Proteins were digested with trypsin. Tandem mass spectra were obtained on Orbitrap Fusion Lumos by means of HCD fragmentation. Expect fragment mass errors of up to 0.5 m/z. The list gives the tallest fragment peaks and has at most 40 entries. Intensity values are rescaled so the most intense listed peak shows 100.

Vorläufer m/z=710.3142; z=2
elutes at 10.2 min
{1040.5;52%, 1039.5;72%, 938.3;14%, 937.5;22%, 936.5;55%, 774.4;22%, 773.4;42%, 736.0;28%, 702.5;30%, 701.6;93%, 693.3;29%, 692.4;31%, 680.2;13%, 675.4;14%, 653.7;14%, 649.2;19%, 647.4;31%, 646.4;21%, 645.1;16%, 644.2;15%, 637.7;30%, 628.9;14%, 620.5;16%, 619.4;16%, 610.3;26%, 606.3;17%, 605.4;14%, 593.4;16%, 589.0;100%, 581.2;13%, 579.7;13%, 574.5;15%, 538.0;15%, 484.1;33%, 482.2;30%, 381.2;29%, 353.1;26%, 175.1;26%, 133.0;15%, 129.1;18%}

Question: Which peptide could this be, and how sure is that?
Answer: GGEHCYYQGHIR (0.99)

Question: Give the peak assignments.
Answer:
* 175.1 = y1
* 353.1 = a4
* 381.2 = b4
* 482.2 = y4
* 484.1 = b5
* 589.0 = y9²⁺
* 593.4 = y5-NH3
* 610.3 = y5
* 647.4 = b6
* 701.6 = precursor-H2O²⁺
* 773.4 = y6
* 774.4 = y6 iso1
* 936.5 = y7
* 937.5 = y7 iso1
* 1039.5 = y8
* 1040.5 = y8 iso1

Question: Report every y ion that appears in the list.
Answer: y1, y4, y5, y6, y7, y8 and y9.

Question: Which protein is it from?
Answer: Disintegrin and metalloproteinase domain-containing protein 22 (ADAM22, Q9P0K1), residues 131 to 142.